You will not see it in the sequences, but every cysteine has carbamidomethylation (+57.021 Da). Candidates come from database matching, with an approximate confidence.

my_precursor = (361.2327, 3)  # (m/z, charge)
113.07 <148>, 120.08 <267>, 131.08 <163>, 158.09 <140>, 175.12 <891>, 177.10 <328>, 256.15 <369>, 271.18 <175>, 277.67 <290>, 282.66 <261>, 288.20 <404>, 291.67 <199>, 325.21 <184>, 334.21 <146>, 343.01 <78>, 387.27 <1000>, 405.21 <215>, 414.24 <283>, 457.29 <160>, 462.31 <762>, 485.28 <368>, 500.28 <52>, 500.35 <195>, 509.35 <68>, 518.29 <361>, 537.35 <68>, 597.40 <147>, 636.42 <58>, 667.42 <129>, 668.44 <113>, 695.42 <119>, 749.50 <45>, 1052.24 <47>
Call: GTVRAPIVLR (0.99)
Formula: C48H88N16O12
Explained intensity: 67%
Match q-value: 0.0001
Neutral mass: 1080.676 Da
Order not fixed by the main ion series: G1-T2, V3-R4
Annotation: 131.08 a2, 158.09 y1-NH3, 175.12 y1, 271.18 y2-NH3, 282.66 b6-H2O²⁺, 288.20 y2, 291.67 b6²⁺, 387.27 y3, 414.24 b4, 457.29 a5, 462.31 y8²⁺, 485.28 b5, 500.35 y4, 597.40 y5, 667.42 a7, 668.44 y6, 695.42 b7

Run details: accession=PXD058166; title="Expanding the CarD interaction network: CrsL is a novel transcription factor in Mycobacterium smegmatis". The sample derives from Mycolicibacterium smegmatis. The sample: material: cells; genotype: ApeB-FLAG; treatment: anhydrotetracycline induction; dose: 10 ng/mL anhydrotetracycline; time: stationary phase (24 h); medium: Middlebrook 7H9 with 0.2% glycerol and 0.05% Tween 80; extract: anti-FLAG immunoprecipitation eluate. Protease for the digest: trypsin. Instrument used: Orbitrap Fusion Lumos. Fragmentation used: HCD.